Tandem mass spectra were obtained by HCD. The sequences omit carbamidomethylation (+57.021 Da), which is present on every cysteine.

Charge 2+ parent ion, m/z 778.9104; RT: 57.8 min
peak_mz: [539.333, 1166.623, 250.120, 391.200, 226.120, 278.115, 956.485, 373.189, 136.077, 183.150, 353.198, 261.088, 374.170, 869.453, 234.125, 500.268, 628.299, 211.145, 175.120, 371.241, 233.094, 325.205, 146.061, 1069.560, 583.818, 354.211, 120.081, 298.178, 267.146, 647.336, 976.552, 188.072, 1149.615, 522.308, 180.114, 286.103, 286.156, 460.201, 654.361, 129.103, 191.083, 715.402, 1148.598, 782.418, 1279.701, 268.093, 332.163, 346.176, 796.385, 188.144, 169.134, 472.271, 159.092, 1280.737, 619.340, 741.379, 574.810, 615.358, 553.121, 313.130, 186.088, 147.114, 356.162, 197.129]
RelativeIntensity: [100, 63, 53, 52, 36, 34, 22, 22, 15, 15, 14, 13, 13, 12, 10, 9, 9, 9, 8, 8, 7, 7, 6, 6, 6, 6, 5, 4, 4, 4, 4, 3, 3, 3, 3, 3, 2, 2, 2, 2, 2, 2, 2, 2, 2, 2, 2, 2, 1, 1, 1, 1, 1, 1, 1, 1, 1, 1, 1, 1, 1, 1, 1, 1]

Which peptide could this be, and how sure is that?
NYLPLSSQDPAPVR (0.99)

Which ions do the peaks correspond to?
136.077 immonium Y
169.134 internal PV-CO
175.120 y1
183.150 internal LP-CO
197.129 internal PV
211.145 internal LP
250.120 a2
261.088 b2-NH3
278.115 b2
298.178 internal PLS
371.241 y3
373.189 b3-H2O
374.170 b3-NH3
391.200 b3
522.308 y5-NH3
539.333 y5
574.810 y11-H2O 2+
583.818 y11 2+
628.299 internal PLSSQD
654.361 y6
782.418 y7
869.453 y8
956.485 y9
1069.560 y10
1166.623 y11
1279.701 y12

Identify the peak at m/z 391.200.
The m/z 391.200 peak is b3, meaning the first 3 residues (NYL), charge 1+.